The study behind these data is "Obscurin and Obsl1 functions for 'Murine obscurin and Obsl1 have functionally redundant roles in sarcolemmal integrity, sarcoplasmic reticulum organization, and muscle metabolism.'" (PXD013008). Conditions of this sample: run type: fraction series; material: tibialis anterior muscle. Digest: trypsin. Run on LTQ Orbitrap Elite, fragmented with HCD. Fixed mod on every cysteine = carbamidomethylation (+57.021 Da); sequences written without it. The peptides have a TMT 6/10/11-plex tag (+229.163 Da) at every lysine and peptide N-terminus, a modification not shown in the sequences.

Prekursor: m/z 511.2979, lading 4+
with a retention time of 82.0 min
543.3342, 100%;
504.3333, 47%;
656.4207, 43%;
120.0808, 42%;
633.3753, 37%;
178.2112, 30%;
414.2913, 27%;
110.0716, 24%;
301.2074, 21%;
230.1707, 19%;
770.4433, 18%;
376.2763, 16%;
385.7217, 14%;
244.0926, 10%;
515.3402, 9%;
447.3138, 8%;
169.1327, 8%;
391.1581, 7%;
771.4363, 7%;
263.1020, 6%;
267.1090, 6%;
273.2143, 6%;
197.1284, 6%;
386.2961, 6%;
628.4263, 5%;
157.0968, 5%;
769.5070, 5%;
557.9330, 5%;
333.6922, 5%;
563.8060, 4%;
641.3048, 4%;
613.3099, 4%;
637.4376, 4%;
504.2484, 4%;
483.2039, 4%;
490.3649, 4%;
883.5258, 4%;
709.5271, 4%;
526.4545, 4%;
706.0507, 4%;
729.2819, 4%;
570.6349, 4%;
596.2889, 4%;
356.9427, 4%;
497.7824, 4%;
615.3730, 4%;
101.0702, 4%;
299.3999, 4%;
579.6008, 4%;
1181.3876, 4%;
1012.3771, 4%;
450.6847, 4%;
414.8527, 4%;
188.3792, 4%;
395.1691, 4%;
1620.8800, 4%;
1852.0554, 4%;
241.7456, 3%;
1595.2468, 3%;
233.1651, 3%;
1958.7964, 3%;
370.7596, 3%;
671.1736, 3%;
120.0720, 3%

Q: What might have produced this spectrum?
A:
1. ALELLFDQLHEGAK - secure

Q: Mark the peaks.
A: imm Q 101.0702 | imm H 110.0716 | imm F 120.0808 | intact tag 230.1707 | int. DQ 244.0926 | int. FD 263.1020 | int. HE 267.1090 | a1 273.2143 | b1 301.2074 | y1 376.2763 | y5(2+) 385.7217 | a2 386.2961 | int. FDQ 391.1581 | int. HEGA 395.1691 | b2 414.2913 | y2 447.3138 | y7-NH3(2+) 497.7824 | int. LFDQ 504.2484 | y3 504.3333 | a3 515.3402 | b3 543.3342 | y8(2+) 563.8060 | y4-H2O 615.3730 | a4 628.4263 | y4 633.3753 | b4 656.4207 | b5 769.5070 | y5 770.4433 | y6 883.5258

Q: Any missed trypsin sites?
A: Zero missed sites.

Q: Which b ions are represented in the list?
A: b1, b2, b3, b4 and b5.

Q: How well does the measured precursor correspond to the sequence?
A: From the calculated m/z, 511.2976, an error of +0.5 ppm follows.